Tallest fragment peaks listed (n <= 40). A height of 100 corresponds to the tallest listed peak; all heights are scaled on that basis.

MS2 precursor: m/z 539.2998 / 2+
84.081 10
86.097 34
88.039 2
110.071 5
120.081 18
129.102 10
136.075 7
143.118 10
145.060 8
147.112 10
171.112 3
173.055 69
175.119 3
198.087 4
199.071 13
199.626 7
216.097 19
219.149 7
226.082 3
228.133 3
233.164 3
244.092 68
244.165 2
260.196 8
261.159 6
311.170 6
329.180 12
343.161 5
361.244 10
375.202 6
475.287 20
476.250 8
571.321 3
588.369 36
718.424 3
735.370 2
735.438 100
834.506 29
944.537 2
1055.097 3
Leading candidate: DGAVFLNTLK
Match confidence: secure
Molecular formula: C49H80N12O15
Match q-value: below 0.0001
Observed mass: 1076.585 Da
Matched peaks: 84.08 -> imm(K-NH3), 86.10 -> imm(L/I), 88.04 -> a1, 120.08 -> imm(F), 129.10 -> y1-H2O, 143.12 -> int AV-CO, 145.06 -> a2, 147.11 -> y1, 171.11 -> int AV, 173.06 -> b2, 216.10 -> a3, 226.08 -> b3-H2O, 228.13 -> int LN, 233.16 -> int FL-CO, 244.09 -> b3, 260.20 -> y2, 261.16 -> int FL, 311.17 -> int LNT-H2O, 329.18 -> int LNT, 343.16 -> b4, 361.24 -> y3, 375.20 -> int FLN, 475.29 -> y4, 476.25 -> int FLNT, 588.37 -> y5, 735.44 -> y6, 834.51 -> y7

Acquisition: The sample analysed here came from Schistosoma mansoni. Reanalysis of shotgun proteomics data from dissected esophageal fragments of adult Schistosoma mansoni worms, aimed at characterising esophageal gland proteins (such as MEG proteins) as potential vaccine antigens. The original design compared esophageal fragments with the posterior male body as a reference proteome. Recorded for this sample: material: esophageal fragment of adult worm; time: adult, 45 days after mouse infection. Proteins were cut into peptides with trypsin. MS used: Q Exactive HF.